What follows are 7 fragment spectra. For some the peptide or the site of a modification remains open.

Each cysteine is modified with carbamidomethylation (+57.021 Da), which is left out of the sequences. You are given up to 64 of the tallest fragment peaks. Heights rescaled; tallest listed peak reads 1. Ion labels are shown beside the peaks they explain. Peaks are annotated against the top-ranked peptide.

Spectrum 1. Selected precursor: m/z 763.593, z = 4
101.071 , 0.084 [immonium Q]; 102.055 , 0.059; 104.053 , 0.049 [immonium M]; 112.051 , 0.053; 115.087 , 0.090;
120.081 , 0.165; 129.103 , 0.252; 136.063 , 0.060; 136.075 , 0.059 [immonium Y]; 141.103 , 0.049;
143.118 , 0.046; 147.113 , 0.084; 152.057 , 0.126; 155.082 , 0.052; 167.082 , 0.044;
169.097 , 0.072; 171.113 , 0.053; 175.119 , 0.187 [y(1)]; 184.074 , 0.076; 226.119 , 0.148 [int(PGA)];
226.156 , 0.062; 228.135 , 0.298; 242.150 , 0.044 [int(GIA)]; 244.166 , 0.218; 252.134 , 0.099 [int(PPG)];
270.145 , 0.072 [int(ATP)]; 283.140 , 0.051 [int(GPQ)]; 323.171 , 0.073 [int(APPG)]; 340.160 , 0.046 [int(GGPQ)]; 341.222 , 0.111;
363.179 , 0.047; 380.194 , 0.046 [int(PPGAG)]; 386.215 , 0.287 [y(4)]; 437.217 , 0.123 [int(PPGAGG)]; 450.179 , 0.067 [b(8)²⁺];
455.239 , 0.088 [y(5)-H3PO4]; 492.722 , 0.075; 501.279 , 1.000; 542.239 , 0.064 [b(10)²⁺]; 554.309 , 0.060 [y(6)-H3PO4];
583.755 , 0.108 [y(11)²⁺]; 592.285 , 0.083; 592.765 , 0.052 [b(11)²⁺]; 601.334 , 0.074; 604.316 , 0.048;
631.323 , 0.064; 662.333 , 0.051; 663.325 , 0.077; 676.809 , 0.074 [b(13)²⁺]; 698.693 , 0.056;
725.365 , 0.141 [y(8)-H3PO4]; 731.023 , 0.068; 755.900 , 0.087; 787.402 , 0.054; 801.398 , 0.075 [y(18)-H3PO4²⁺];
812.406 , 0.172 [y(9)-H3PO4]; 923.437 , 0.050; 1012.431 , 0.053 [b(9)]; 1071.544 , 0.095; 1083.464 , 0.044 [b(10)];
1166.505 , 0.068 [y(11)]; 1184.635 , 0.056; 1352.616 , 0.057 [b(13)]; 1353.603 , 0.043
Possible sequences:
* MSADHYHGIATPAPPGAGGPQQSGNVS[Phospho]PGGR, probability 0.90
Cleavages seen: 8 of 30

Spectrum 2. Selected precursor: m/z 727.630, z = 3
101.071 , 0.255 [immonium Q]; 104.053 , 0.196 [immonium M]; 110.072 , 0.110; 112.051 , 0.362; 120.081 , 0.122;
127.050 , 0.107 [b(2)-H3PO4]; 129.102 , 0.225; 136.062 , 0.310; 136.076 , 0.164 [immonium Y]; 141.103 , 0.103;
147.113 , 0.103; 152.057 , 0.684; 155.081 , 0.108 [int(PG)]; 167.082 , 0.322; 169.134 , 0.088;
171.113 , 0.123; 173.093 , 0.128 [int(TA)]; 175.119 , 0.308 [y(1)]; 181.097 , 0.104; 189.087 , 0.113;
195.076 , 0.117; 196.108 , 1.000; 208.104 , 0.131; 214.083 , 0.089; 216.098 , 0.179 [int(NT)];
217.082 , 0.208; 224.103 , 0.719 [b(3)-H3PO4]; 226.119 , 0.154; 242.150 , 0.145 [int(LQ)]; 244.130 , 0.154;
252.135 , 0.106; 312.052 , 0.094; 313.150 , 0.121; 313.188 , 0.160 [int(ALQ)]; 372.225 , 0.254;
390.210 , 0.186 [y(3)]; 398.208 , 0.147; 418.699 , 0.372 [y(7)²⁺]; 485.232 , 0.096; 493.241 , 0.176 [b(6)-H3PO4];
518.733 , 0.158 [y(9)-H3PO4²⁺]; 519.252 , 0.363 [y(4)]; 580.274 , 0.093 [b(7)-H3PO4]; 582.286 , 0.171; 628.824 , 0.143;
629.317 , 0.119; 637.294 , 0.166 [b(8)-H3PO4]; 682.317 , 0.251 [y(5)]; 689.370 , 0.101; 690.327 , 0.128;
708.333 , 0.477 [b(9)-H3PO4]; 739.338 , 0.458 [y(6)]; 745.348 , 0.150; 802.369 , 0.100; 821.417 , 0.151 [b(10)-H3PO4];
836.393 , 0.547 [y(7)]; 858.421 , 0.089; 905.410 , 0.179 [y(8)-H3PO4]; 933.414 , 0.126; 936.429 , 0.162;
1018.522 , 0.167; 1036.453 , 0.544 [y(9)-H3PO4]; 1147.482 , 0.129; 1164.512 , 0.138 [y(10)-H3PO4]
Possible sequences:
* GS[Phospho]PPTASGALQMS[Phospho]PGYENTR, probability 0.95
Cleavages seen: 6 of 19

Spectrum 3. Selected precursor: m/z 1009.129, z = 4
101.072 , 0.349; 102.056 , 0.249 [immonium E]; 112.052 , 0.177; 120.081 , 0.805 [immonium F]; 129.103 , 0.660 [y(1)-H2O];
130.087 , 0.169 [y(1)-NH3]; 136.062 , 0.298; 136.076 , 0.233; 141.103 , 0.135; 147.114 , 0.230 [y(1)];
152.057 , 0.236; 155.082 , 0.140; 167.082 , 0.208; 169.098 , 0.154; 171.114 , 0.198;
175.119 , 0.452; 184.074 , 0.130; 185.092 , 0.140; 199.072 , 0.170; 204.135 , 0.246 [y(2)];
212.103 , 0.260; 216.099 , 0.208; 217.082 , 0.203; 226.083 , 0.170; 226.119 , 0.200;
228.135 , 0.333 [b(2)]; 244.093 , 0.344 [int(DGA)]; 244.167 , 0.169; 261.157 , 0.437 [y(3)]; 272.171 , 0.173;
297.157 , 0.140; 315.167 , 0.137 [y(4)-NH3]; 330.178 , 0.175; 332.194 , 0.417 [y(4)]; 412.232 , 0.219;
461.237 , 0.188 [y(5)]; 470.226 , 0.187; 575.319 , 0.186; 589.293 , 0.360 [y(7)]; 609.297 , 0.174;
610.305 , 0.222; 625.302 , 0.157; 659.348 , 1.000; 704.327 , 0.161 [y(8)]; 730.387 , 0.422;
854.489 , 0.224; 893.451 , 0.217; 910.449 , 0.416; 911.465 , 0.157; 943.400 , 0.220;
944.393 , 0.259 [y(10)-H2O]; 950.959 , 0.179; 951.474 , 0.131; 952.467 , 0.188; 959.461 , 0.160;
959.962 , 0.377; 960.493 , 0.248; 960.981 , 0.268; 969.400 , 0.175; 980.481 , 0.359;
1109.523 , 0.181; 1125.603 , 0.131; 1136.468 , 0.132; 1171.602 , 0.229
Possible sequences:
* INETDTFGPNEDGDCGFEFDEDRDS[Phospho]EEEDGAEAGGK, probability 0.45
* INET[Phospho]DTFGPNEDGDCGFEFDEDRDSEEEDGAEAGGK, probability 0.20
* INETDT[Phospho]FGPNEDGDCGFEFDEDRDSEEEDGAEAGGK, probability 0.20
The fragments leave the site open.

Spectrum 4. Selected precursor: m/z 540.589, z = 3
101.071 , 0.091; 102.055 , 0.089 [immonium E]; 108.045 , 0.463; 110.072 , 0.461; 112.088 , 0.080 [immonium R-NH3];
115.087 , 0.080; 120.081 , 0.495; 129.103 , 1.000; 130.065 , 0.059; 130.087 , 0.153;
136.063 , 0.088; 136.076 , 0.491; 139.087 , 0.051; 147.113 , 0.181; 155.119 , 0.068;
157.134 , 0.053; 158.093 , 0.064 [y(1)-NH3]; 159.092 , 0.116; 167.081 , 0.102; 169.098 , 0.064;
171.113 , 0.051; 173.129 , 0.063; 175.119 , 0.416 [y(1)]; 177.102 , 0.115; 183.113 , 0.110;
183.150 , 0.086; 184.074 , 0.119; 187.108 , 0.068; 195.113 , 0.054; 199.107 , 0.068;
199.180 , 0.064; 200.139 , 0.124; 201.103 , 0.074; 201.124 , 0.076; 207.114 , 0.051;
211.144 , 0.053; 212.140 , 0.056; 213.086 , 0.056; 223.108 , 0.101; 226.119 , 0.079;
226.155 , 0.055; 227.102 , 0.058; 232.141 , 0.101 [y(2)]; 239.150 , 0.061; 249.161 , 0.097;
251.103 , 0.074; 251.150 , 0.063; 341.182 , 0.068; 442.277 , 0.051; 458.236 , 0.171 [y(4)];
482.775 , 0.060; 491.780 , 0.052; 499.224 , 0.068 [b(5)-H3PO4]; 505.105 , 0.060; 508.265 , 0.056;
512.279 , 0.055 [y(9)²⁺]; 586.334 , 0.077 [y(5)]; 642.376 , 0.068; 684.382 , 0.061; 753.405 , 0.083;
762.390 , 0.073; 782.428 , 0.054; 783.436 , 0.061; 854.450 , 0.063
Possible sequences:
* DGTRS[Phospho]PPKDKPEGR, probability 0.80
* DGT[Phospho]RSPPKDKPEGR, probability 0.10
The fragments leave the site open.

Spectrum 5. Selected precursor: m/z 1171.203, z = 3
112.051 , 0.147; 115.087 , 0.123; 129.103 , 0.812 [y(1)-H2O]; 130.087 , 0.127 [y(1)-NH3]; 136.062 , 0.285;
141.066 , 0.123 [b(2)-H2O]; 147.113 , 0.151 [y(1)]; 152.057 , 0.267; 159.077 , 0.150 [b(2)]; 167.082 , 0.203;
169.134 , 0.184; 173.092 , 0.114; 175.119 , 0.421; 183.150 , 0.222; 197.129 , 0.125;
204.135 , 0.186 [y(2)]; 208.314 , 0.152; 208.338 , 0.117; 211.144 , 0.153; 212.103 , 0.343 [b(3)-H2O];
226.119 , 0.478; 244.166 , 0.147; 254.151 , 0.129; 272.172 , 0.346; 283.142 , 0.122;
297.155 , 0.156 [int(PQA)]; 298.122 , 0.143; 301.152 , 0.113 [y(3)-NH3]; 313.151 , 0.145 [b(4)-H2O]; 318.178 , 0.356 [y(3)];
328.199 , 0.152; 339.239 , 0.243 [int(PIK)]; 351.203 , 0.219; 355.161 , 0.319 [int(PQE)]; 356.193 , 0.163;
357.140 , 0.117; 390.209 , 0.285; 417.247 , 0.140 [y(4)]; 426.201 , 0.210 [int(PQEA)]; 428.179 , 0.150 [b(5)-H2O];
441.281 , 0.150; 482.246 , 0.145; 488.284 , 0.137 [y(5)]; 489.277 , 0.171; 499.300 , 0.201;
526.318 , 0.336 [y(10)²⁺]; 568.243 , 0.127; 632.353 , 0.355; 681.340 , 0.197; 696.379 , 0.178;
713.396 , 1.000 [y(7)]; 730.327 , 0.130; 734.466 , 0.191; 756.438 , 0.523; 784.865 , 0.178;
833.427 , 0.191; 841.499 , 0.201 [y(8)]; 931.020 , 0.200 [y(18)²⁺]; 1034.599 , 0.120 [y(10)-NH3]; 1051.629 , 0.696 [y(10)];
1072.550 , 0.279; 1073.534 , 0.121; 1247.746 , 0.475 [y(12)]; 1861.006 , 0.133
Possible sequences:
* ASATDSANES[Phospho]ES[Phospho]AAAKPQEASTPVPIKPQAVNGK, probability 0.15
* ASAT[Phospho]DSANES[Phospho]ESAAAKPQEASTPVPIKPQAVNGK, probability 0.10
* ASATDS[Phospho]ANES[Phospho]ESAAAKPQEASTPVPIKPQAVNGK, probability 0.10
* AS[Phospho]ATDSANES[Phospho]ESAAAKPQEASTPVPIKPQAVNGK, probability 0.10
The fragments leave the site open.

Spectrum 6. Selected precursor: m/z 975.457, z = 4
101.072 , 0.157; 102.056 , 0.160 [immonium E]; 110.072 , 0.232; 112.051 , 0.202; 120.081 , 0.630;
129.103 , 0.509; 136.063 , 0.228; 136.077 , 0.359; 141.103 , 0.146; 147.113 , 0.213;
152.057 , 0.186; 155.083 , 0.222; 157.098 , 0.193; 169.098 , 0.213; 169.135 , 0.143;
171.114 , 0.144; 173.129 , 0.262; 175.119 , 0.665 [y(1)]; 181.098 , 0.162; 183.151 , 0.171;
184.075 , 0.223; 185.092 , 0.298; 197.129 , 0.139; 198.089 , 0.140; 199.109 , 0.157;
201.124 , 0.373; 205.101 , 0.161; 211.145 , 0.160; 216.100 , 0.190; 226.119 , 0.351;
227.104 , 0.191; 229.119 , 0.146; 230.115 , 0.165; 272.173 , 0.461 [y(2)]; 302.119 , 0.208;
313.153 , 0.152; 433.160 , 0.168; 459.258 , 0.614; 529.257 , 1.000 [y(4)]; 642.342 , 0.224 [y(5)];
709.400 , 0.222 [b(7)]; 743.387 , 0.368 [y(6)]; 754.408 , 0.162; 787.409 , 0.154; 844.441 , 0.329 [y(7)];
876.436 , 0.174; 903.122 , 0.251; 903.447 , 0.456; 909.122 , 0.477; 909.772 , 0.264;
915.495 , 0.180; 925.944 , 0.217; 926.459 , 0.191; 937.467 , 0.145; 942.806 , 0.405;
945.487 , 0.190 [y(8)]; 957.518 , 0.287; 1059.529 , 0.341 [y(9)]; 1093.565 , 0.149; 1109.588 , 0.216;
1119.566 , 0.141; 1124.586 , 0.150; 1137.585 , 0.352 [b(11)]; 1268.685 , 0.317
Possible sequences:
* RLPPSASPETTPPS[Phospho]PSPEKEDTDETINTTTLPCPR, probability 0.35
* RLPPSASPETTPPSPS[Phospho]PEKEDTDETINTTTLPCPR, probability 0.35
* RLPPSASPETTPPSPSPEKEDTDET[Phospho]INTTTLPCPR, probability 0.05
The fragments leave the site open.

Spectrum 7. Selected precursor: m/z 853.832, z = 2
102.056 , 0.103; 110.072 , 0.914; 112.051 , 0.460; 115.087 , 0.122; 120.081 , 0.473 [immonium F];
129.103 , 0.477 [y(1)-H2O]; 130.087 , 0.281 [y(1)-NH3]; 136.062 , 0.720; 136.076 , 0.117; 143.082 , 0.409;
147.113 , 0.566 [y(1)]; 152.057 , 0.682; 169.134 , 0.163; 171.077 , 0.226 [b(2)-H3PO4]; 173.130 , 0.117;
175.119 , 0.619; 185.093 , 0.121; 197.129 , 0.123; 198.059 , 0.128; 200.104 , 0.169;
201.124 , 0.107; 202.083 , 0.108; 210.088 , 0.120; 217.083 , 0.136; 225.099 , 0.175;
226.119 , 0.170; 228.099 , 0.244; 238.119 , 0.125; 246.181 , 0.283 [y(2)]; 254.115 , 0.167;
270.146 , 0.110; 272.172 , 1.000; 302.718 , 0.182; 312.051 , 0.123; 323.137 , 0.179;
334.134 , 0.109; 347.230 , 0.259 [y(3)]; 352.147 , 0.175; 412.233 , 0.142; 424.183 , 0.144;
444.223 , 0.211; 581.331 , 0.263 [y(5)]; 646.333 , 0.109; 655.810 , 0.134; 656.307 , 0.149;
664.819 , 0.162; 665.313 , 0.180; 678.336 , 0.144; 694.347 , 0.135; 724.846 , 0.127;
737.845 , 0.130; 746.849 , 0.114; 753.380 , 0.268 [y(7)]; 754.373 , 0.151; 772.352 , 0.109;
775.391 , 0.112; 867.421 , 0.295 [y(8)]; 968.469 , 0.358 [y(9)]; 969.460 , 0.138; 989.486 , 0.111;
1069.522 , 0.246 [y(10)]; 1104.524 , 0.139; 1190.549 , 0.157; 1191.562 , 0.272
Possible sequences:
* TS[Phospho]TS[Phospho]TTTNGDSFTVK, probability 0.40
* TS[Phospho]T[Phospho]STTTNGDSFTVK, probability 0.25
* TS[Phospho]TST[Phospho]TTNGDSFTVK, probability 0.10
* T[Phospho]ST[Phospho]STTTNGDSFTVK, probability 0.05
The fragments leave the site open.

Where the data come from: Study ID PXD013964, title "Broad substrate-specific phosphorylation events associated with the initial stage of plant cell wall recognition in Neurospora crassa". Sampled organism(s): Neurospora crassa. The digestion used trypsin. Tandem mass spectra were obtained on Q Exactive.